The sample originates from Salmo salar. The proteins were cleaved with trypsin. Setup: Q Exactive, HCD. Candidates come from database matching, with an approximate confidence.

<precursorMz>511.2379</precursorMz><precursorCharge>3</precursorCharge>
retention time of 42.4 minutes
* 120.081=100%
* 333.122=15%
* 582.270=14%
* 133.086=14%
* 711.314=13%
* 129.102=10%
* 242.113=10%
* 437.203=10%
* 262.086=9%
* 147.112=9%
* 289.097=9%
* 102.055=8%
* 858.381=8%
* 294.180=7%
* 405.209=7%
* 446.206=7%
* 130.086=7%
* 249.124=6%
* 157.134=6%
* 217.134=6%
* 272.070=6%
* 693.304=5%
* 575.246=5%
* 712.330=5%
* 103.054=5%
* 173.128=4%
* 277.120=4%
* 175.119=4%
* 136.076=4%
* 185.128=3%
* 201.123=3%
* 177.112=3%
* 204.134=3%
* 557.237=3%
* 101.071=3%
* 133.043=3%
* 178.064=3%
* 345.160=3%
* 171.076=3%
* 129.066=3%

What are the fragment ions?
147.112 y1 +K | 294.180 y2 +F | 582.270 y4 +C(cam)Q | 711.314 y5 +E | 858.381 y6 +F | 262.086 b2 +TC(cam) | 333.122 b3 +A | 446.206 b4 +I | 575.246 b5 +E | 129.102 y1-H2O | 130.086 y1-NH3 | 405.209 y3-NH3 | 693.304 y5-H2O | 557.237 b5-H2O | 157.134 int(AI-CO) | 185.128 int(AI) | 249.124 int(FE-CO) | 277.120 int(FE) | 289.097 int(C(cam)Q) | 345.160 int(C(cam)AI) | 101.071 Q immonium | 102.055 E immonium | 120.081 F immonium | 133.043 C(cam) immonium

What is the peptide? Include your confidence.
- TC(cam)AIEVFEC(cam)QFK: 99%

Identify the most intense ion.
m/z 120.081: F immonium, the immonium ion of phenylalanine.

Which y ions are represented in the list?
y1, y2, y4, y5 and y6.